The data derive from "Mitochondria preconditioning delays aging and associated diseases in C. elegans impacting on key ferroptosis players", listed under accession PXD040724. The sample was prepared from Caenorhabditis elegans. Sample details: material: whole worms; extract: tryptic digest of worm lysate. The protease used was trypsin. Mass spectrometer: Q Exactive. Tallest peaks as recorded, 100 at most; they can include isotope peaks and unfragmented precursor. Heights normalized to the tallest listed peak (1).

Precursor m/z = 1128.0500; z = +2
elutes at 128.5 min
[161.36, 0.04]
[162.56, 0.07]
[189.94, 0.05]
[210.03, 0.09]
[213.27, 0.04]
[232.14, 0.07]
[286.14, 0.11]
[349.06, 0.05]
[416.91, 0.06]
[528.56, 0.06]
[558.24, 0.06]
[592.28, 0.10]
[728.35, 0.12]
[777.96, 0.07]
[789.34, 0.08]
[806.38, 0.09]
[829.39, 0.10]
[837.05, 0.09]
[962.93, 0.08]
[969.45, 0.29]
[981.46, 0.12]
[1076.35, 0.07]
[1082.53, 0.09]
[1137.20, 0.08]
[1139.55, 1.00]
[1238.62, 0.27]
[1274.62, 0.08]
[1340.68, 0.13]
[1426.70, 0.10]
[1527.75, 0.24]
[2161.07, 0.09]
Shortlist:
- AVDLEAETSTVGLYDVC(cam)TVGR, 99%
Chemical formula: C95H155N25O36S
Precursor mass error: +3.0 ppm
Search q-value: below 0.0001
Source protein: Kinetochore-associated protein rod-1 (rod-1, Q20849)
Species: Caenorhabditis elegans
Measured neutral mass: 2254.085 Da
Fragment assignments: y2+ 232.14, b3+ 286.14, y5+ 592.28, b7+ 728.35, y7+ 806.38, b8+ 829.39, y8+ 969.45, y9+ 1082.53, y10+ 1139.55, y11+ 1238.62, y13+ 1426.70, y14+ 1527.75